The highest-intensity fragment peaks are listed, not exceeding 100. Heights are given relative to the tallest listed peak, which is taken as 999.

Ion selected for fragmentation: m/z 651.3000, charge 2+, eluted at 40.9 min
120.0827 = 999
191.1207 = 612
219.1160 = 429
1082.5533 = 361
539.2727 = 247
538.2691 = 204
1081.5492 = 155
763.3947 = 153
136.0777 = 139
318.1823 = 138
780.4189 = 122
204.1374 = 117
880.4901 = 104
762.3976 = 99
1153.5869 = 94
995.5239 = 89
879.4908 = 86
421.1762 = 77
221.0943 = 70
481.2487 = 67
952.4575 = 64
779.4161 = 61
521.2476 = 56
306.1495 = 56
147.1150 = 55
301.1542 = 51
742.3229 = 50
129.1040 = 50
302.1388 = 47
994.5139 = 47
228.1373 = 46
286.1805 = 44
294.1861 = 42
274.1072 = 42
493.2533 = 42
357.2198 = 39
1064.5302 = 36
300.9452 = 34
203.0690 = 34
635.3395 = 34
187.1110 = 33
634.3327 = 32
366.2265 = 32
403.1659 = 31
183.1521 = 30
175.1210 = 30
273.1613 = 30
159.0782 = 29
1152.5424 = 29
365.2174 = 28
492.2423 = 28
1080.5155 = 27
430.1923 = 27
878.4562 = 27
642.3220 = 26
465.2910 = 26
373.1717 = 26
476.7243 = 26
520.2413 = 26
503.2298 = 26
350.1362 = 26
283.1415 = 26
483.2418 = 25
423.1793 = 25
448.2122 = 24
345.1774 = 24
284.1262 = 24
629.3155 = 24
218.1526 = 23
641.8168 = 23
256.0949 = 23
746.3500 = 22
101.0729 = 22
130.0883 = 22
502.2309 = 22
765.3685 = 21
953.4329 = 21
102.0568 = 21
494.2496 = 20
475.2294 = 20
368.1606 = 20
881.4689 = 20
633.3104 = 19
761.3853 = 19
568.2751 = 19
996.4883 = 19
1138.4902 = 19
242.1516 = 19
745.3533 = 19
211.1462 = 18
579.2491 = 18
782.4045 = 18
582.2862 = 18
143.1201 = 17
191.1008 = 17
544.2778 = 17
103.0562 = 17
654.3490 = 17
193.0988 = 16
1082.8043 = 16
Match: YGEPIYMDDAK
Assignment confidence: fairly confident, 90%
Modified residues: none
Molecular formula: C58H84N12O20S
Monoisotopic mass: 1300.5646 Da
Matched intensity: 10%
From protein: 1-acyl-sn-glycerol-3-phosphate acyltransferase (plsC, A0A1D2KTF0)
Location: 161-171
Order not shown by the fragments: P4-I5
Fragment ions:
102.0568 imm. E
129.1040 y1-H2O
130.0883 y1-NH3
136.0777 imm. Y
147.1150 y1
193.0988 a2
218.1526 y2
221.0943 b2
350.1362 b3
430.1923 y4-H2O
448.2122 y4
476.7243 y8 2+
579.2491 y5
742.3229 y6
952.4575 y8
1138.4902 y10
Likely interfering peptide: FASDVQLGYNGK [z=2] - y2 204.1374, b2 219.1160, b3 306.1495, y3 318.1823, b4 421.1762, y4 481.2487, b5 520.2413, y5 538.2691, b7 761.3853, y7 779.4161, b11 1152.5424

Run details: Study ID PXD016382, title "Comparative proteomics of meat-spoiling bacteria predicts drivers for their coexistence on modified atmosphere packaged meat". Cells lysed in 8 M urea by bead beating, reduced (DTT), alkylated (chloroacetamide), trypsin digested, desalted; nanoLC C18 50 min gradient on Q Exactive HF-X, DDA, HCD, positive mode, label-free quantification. Conditions of this sample: material: bacterial cells; medium: meat simulation medium; time: exponential growth phase. Peptides were produced with trypsin as the protease. Acquired on Q Exactive HF-X with HCD.